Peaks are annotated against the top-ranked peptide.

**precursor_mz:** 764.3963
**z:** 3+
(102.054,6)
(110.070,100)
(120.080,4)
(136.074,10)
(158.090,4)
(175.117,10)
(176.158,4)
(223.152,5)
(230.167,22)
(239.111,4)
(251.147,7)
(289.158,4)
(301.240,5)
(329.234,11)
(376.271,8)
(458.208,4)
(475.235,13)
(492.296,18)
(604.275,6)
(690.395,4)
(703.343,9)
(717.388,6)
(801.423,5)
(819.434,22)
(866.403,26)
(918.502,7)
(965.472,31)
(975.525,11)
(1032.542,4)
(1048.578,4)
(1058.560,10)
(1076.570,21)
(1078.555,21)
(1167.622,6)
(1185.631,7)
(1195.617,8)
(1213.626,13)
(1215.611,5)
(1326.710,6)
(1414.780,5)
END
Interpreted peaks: 175.117 (y1 +R), 289.158 (y3 +GG), 475.235 (y4 +W), 604.275 (y5 +E), 703.343 (y6 +V), 866.403 (y7 +Y), 965.472 (y8 +V), 1078.555 (y9 +L), 1215.611 (y10 +H), 329.234 (b1 +(tmt)-V), 492.296 (b2 +Y), 690.395 (b4 +PT), 819.434 (b5 +E), 918.502 (b6 +V), 975.525 (b7 +G), 1076.570 (b8 +T), 1213.626 (b9 +H), 1326.710 (b10 +L), 158.090 (y1-17), 458.208 (y4-17), 801.423 (b5-18), 1058.560 (b8-18), 1195.617 (b9-18), 301.240 (a1), 1048.578 (a8), 1185.631 (a9), 223.152 (int(HL-28)), 239.111 (int(TH)), 251.147 (int(HL)), 102.054 (immonium E), 110.070 (immonium H), 136.074 (immonium Y), 230.167 (whole tag)
Sequences that fit: {"(tmt)-VYPTEVGTHLVYVEWGGR": "90%"}
Molecular formula: C104[13C]4H160N25[15N]O29
Calculated mass: 2290.1949 Da
Cleavages seen: 15 of 17
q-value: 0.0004
Source protein: Calponin-homology (CH) domain-containing protein (NEMVEDRAFT_v1g240553, A7RTE6)
Location: 1388-1405
Organism: Nematostella vectensis
Measured neutral mass: 2290.167 Da

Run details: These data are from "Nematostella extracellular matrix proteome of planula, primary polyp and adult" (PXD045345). Derived from Nematostella vectensis. Enzymatic digestion was performed using trypsin. Instrument of acquisition: Q Exactive.